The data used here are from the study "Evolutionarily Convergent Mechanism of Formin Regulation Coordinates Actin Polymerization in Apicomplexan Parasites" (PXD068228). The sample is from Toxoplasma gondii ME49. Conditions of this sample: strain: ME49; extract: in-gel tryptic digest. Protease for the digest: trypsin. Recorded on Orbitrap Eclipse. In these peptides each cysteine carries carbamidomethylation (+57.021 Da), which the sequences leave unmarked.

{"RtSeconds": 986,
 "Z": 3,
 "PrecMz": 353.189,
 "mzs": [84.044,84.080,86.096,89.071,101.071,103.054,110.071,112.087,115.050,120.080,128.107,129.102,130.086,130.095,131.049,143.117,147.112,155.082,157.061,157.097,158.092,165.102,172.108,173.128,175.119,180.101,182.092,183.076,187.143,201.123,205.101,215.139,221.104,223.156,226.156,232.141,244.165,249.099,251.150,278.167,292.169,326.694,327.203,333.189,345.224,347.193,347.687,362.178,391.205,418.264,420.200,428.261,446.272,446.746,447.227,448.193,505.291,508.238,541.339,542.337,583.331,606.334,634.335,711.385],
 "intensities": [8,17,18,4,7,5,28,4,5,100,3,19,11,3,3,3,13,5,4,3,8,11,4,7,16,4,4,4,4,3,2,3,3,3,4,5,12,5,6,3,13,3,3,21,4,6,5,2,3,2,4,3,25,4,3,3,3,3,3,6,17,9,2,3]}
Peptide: FQAQHLTGR (prob. 0.99)
Molecular formula: C46H72N16O13
Matched intensity: 57%
Protein match: Rhoptry protein ROP9 (ROP9, S8F3X8)
Position in protein: 153-161
Protein's organism: Toxoplasma gondii
Measured neutral mass: 1056.545 Da
Labelled peaks: 84.044 (Q-NH3 immonium) | 86.096 (L/I immonium) | 101.071 (Q immonium) | 110.071 (H immonium) | 112.087 (R-NH3 immonium) | 120.080 (F immonium) | 158.092 (y1-NH3) | 175.119 (y1) | 187.143 (int LT-CO) | 215.139 (int LT) | 223.156 (int HL-CO) | 232.141 (y2) | 251.150 (int HL) | 292.169 (y5++) | 333.189 (y3) | 347.687 (y6-NH3++) | 428.261 (y4-H2O) | 446.272 (y4) | 446.746 (y8-H2O++) | 583.331 (y5) | 711.385 (y6)